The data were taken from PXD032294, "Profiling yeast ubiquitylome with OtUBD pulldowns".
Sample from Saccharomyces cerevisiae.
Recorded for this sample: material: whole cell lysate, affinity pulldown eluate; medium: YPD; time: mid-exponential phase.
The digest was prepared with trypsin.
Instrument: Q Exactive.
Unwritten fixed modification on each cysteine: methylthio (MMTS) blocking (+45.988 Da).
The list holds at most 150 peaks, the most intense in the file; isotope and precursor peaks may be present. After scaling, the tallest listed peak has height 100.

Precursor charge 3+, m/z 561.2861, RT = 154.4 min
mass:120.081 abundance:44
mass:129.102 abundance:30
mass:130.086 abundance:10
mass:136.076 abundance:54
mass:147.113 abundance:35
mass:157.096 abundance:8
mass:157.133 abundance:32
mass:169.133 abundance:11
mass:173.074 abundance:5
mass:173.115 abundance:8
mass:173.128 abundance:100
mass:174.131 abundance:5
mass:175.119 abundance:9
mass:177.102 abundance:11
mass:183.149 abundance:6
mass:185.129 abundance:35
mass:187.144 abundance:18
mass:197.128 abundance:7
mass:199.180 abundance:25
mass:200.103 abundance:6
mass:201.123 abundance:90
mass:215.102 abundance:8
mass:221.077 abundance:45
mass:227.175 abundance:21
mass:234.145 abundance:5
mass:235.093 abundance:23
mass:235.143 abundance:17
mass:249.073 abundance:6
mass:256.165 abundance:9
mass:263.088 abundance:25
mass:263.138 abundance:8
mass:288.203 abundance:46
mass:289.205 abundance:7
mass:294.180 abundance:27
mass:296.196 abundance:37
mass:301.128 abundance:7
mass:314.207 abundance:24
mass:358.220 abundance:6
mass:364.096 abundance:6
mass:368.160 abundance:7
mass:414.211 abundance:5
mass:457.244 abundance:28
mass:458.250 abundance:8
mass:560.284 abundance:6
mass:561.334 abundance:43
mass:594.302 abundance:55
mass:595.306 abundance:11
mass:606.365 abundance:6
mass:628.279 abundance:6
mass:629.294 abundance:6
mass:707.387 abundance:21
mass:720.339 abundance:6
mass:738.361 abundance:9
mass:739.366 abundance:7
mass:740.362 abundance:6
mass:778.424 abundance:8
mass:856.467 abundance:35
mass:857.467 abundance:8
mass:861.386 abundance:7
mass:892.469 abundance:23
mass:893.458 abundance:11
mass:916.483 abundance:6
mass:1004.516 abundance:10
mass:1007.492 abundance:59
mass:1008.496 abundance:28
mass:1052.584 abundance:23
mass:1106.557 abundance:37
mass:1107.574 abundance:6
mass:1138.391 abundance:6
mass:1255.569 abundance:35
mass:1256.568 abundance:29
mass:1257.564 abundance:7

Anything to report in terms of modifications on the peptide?
No, nothing to report.

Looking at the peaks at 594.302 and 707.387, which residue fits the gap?
A gap of 113.085 fits leucine or isoleucine (L/I), residue mass 113.084.

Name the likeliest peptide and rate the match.
ISILCVDNAIHYFK
Certainty: confident
Could also be: nothing close

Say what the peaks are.
120.081 → Imm-F
129.102 → y1-H2O+
130.086 → y1-NH3+
136.076 → Imm-Y
147.113 → y1+
157.133 → internal AI-CO
173.128 → a2+
174.131 → a2+ isotope
185.129 → internal AI
199.180 → internal IL-CO
201.123 → b2+
215.102 → internal VD
221.077 → internal CV-CO
227.175 → internal IL
235.093 → internal LC-CO
249.073 → internal CV
263.088 → internal LC
294.180 → y2+
296.196 → b3-H2O+
301.128 → internal HY
314.207 → b3+
364.096 → internal CVD
414.211 → internal IHY
457.244 → y3+
458.250 → y3+ isotope
594.302 → y4+
595.306 → y4+ isotope
628.279 → y10++
707.387 → y5+
778.424 → y6+
892.469 → y7+
1007.492 → y8+
1008.496 → y8+ isotope
1106.557 → y9+
1255.569 → y10+
1256.568 → y10+ isotope
1257.564 → y10+ 2nd isotope

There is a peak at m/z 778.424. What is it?
At m/z 778.424 the ion is y6+, which denotes the last 6 residues (AIHYFK), charge 1+.

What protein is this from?
Protein transport protein SEC24 (SEC24, P40482), residues 345 to 358.